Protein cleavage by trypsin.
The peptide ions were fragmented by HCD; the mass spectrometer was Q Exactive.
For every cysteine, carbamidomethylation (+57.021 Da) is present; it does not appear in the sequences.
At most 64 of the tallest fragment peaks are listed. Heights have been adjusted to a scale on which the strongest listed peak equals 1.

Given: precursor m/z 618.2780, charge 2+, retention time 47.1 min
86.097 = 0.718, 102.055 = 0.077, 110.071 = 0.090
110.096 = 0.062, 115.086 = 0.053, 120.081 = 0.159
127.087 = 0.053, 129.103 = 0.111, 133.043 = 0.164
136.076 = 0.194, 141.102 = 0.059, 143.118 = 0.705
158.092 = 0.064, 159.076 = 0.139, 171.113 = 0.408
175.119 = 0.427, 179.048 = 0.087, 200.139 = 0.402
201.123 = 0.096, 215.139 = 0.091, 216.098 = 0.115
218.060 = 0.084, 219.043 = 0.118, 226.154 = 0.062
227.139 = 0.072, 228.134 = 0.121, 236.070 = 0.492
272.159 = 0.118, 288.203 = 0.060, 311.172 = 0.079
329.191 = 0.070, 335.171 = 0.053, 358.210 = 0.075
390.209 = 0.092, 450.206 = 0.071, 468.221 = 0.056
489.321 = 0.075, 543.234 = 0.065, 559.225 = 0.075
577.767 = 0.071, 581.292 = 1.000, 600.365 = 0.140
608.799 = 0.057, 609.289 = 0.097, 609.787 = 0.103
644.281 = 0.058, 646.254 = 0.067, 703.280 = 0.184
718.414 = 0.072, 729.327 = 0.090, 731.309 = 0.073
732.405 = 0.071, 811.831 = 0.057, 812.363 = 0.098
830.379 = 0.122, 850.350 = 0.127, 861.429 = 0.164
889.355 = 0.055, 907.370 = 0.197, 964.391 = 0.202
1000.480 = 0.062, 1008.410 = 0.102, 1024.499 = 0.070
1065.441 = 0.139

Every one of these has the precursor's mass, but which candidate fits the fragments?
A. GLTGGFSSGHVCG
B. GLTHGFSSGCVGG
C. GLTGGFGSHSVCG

It's C: GLTGGFGSHSVCG. Matched b and y fragment ions: 9 for A, 4 for B and 11 for C.

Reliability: confident, 99%
Annotated peaks: [(86.097, "immonium L/I"), (110.071, "immonium H"), (120.081, "immonium F"), (133.043, "immonium C(cam)"), (143.118, "a_2"), (159.076, "TG internal"), (171.113, "b_2"), (215.139, "LT internal"), (216.098, "TGG internal"), (218.060, "y_2-H2O"), (236.070, "y_2"), (272.159, "b_3"), (311.172, "b_4-H2O"), (559.225, "y_5"), (646.254, "y_6"), (703.280, "y_7"), (850.350, "y_8"), (889.355, "y_9-H2O"), (907.370, "y_9"), (964.391, "y_10"), (1000.480, "b_11"), (1065.441, "y_11")]